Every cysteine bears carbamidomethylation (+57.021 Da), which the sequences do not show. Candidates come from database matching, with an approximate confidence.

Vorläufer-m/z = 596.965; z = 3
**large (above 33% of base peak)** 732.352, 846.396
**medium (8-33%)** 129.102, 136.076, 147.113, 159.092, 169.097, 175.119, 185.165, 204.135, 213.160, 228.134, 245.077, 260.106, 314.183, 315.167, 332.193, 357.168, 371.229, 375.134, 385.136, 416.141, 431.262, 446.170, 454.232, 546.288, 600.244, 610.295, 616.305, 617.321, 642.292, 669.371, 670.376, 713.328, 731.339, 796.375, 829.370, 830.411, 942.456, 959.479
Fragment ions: 147.113 is y1, 204.135 is y2, 332.193 is y3, 431.262 is y4, 546.288 is y5, 617.321 is y6, 732.352 is y7, 846.396 is y8, 959.479 is y9, 260.106 is b2, 375.134 is b3, 446.170 is b4, 731.339 is b7, 830.411 is b8, 129.102 is y1-H2O, 314.183 is y3-H2O, 315.167 is y3-NH3, 829.370 is y8-NH3, 942.456 is y9-NH3, 642.292 is b6-H2O, 713.328 is b7-H2O, 185.165 is internal-VI-CO, 213.160 is internal-VI, 228.134 is internal-IN, 416.141 is internal-NS[Formyl]AD
Call: MQDAITAVINS[Formyl]ADVQGK (probable)
Modifications: formylation on S11; Monoisotopic mass: 1787.8724 Da; Cleavages seen: 13 of 16; From protein: Allophycocyanin beta chain (apcB, Q01952); Location: 1-17; Residues whose order the peaks leave open: M1-Q2, I5-A7

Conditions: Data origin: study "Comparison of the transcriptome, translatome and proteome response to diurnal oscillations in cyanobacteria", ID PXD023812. Source species: Synechocystis sp. PCC 6803 substr. GT-I. The proteins had been digested by trypsin. Instrument: Q Exactive HF, HCD.